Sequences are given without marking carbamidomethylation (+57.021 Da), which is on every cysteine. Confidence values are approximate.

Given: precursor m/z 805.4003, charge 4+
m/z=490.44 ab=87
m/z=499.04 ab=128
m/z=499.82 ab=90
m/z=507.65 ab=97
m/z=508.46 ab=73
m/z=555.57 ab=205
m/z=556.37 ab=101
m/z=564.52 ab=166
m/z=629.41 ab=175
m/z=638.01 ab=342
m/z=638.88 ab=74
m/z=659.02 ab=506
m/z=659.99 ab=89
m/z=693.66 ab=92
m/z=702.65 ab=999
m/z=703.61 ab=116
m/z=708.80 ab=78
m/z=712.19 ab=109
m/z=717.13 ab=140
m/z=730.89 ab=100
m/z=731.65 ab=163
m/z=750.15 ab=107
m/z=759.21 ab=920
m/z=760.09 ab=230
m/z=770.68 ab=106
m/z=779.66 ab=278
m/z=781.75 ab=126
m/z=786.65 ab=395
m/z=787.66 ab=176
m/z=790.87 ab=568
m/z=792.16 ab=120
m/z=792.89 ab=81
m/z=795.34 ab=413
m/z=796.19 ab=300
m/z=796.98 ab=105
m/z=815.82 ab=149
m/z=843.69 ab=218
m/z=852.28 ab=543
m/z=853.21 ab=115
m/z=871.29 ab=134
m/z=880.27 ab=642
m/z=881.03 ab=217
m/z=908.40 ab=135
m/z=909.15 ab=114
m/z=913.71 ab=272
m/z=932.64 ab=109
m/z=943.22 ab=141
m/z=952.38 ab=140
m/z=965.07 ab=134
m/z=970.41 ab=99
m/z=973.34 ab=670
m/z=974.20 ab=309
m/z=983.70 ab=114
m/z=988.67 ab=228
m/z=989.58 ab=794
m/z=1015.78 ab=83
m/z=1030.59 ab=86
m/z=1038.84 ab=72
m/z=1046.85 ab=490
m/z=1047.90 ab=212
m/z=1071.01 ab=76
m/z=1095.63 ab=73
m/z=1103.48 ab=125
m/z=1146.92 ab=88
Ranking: no reliable match
Measured neutral mass: 3217.572 Da

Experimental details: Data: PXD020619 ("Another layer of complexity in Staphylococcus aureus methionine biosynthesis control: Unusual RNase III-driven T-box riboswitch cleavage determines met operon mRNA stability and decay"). Biological source: Staphylococcus aureus subsp. aureus str. Newman. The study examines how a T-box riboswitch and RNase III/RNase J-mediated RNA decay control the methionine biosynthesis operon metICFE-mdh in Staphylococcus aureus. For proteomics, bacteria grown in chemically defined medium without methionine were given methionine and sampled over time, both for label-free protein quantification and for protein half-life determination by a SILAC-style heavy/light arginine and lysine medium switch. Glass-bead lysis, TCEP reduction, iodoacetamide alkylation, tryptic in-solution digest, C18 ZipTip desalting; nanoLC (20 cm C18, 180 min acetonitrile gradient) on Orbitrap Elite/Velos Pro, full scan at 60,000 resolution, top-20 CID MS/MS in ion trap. The digesting enzyme was trypsin. Method used for fragmentation: CID. The fragment scans are low resolution (about ±0.5 m/z).